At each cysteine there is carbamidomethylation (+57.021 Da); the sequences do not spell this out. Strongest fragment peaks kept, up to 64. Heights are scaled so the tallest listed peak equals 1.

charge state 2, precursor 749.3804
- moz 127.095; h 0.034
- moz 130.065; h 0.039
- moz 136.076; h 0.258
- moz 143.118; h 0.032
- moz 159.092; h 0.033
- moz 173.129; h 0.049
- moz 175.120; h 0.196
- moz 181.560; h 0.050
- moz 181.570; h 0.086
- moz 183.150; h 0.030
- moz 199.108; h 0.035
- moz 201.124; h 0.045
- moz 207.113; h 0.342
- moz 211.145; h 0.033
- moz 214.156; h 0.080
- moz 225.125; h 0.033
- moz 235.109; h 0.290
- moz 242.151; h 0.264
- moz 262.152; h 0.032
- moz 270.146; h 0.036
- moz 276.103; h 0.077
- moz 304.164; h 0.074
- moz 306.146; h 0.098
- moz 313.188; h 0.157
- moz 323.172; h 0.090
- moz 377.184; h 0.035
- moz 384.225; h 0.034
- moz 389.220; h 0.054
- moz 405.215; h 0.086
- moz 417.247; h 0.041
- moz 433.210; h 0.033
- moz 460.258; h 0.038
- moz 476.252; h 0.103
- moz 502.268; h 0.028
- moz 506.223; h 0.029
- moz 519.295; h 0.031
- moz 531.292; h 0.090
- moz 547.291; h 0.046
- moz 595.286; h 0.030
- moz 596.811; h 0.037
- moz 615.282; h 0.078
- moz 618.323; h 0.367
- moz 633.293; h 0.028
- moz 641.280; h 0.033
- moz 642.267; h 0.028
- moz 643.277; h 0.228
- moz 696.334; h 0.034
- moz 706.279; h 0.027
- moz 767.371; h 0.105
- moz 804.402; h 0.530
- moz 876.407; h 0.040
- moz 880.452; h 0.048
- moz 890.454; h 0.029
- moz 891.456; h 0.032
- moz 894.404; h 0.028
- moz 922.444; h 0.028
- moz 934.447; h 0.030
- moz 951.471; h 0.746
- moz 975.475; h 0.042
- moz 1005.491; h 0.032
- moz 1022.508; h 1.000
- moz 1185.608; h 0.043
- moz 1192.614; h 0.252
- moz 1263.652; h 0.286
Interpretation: AYAK[+42.0106]AFWSNIER
Probability correct: 0.99
Error: +3.4 ppm | Matched intensity: 77% | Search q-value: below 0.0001 | Source protein: ISWI chromatin-remodeling complex ATPase ISW1 (ISW1, P38144) | Location: 925-936 | Order not shown by the fragments: A1-Y2
Ion assignments:
- 1022.508: y8
- 951.471: y7
- 804.402: y6
- 618.323: y5
- 207.113: a2
- 235.109: b2
- 1263.652: y10
- 242.151: internal-AK[+42.0106]
- 136.076: immonium Y
- 1192.614: y9
- 175.120: y1
- 313.188: internal-AK[+42.0106]A
- 476.252: b4
- 306.146: b3
- 531.292: y4
- 405.215: internal-YAK[+42.0106]
- 214.156: internal-AK[+42.0106]-28
- 304.164: y2
- 389.220: internal-K[+42.0106]AF
- 547.291: b5
- 417.247: y3
- 460.258: internal-AK[+42.0106]AF
- 596.811: y9(2+)
- 159.092: immonium W
- 1005.491: y8-17
- 143.118: immonium K(ac)
- 519.295: a5
- 934.447: y7-17

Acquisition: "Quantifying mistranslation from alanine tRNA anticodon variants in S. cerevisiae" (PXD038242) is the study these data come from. The sample was sourced from Saccharomyces cerevisiae. Sample conditions: material: cells; medium: medium lacking leucine and uracil. Cleaved with trypsin. The fragmentation method was HCD, and the measurements were made on Orbitrap Eclipse.